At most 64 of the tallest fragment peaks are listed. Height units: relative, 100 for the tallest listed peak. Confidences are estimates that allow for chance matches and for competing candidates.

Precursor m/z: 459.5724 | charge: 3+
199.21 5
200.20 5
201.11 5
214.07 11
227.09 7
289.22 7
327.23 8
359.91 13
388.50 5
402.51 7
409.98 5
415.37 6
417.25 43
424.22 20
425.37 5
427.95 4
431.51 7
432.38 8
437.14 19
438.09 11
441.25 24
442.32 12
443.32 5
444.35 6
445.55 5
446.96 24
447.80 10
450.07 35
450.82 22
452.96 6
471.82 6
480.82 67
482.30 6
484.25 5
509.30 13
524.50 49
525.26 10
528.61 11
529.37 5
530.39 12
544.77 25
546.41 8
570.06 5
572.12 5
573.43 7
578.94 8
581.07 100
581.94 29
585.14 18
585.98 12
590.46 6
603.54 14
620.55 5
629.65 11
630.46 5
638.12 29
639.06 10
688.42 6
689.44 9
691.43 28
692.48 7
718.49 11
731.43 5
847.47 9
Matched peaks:
y3+ +GGR 289.22
y5+ +GA 417.25
y6+ +I 530.39
y14++ 620.55
b9+ 847.47
b9++ 424.22
b10++ +I 480.82
b11++ +G 509.30
b12++ +A 544.77
b13++ +G 573.43
y2-H2O+ 214.07
b5-H2O+ 444.35
Suggested sequence: HPGLGAQDAIGAGGR, probability 99%
Molecular formula: C57H93N21O19 | Explained intensity: 25% | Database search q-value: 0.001 | Neutral mass: 1375.695 Da | Residues whose order the peaks leave open: P2-A9, G14-R15

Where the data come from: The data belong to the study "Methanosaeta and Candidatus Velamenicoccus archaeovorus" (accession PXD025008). Recorded for this sample: run type: fraction series; organism: Methanosaeta and Candidatus Velamenicoccus archaeovorus (enrichment culture); material: cells; medium: methanogenic medium with limonene as carbon source; extract: 10 000 S pellet (10kS cells); fraction: gel slice 02. Cleaved with trypsin. Acquired on LTQ Orbitrap Velos with CID. Expect fragment mass errors of up to 0.5 m/z.